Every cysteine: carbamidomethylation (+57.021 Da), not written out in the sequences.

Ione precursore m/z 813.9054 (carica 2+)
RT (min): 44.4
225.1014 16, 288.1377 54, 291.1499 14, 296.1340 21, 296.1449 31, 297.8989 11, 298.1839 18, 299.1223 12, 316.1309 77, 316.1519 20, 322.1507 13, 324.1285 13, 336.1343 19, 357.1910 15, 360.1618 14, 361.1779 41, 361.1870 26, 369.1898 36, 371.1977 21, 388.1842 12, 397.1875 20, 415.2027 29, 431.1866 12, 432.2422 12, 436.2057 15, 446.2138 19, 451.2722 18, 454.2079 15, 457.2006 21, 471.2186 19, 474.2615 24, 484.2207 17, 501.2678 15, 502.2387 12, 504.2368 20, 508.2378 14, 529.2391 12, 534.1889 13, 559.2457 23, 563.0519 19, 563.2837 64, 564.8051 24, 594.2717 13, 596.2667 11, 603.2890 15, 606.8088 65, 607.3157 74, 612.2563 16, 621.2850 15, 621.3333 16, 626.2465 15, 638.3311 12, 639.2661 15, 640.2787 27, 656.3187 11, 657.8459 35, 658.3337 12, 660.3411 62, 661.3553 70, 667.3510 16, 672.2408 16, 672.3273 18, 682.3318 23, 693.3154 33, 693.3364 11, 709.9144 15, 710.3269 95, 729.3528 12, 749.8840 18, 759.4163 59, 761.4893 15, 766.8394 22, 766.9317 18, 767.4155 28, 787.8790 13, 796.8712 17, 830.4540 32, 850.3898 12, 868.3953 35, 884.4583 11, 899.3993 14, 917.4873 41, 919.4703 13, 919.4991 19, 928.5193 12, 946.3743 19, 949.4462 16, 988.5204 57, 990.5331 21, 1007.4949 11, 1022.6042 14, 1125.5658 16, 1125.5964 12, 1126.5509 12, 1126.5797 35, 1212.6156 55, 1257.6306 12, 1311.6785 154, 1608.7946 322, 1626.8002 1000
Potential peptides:
* EWVSHASAVWIADR	0.99
Modifications: none
Chemical formula: C74H107N21O21
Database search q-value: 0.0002
Measured neutral mass: 1625.796 Da
Peak labels: 288.1377 -> a2 | 296.1340 -> internal SHA | 316.1309 -> b2 | 357.1910 -> internal AVW | 361.1870 -> y3 | 397.1875 -> b3-H2O | 415.2027 -> b3 | 474.2615 -> y4 | 484.2207 -> b4-H2O | 502.2387 -> b4 | 563.2837 -> y10 2+ | 606.8088 -> y11 2+ | 607.3157 -> y11 2+ M+1 | 621.2850 -> b5-H2O | 660.3411 -> y5 | 682.3318 -> a6 | 710.3269 -> b6 | 759.4163 -> y6 | 830.4540 -> y7 | 850.3898 -> b8-H2O | 868.3953 -> b8 | 917.4873 -> y8 | 949.4462 -> b9-H2O | 988.5204 -> y9 | 1125.5658 -> y10 | 1212.6156 -> y11 | 1311.6785 -> y12 | 1626.8002 -> p

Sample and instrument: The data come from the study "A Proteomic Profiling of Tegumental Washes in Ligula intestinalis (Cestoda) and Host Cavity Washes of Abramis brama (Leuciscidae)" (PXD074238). The sample: extract: PBS wash with protease inhibitors. Enzyme used for proteolysis: trypsin. Data were collected on timsTOF Pro.